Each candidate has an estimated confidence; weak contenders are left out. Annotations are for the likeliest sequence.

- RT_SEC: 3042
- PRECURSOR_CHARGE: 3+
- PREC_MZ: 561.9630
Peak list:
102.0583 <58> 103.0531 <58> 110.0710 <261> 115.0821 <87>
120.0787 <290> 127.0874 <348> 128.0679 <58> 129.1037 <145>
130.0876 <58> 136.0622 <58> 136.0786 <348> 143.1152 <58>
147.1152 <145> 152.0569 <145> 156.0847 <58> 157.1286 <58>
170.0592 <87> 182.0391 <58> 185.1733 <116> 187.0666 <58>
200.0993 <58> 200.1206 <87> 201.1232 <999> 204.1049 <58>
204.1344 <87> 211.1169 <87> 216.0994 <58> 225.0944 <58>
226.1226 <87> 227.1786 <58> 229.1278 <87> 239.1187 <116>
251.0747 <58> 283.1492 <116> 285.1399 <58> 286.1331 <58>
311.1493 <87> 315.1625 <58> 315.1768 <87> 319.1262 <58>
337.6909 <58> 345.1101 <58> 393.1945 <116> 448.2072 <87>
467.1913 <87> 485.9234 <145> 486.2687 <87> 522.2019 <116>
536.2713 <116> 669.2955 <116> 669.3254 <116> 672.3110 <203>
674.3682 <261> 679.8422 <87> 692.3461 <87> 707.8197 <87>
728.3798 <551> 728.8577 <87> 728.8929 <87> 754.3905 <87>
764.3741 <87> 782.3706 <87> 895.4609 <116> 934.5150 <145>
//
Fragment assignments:
m/z 110.07: imm H
m/z 120.08: imm F
m/z 129.10: y1-H2O
m/z 130.09: y1-NH3
m/z 147.12: y1
m/z 201.12: a2
m/z 204.13: y2
m/z 311.15: b6²⁺
m/z 315.16: y3-H2O
m/z 337.69: y6²⁺
m/z 448.21: y4
m/z 485.92: y13³⁺
m/z 669.30: PGTHEF internal
m/z 674.37: y6
m/z 679.84: y12²⁺
m/z 728.38: y13²⁺
m/z 934.52: y8
Leading candidate: DIPGTHEFLLLDEGK
Confidence in the match: almost certain, 99%
Next best: n/a
Modified residues: none
Molecular formula: C76H118N18O25
Matched intensity: 44%
Bonds covered: 8 of 14

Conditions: The biological source of the sample is Cannabis sativa. Experimental condition: material: hypocotyl; treatment: control. Enzyme used for proteolysis: trypsin. Acquisition details: instrument TripleTOF 6600, fragmentation CID.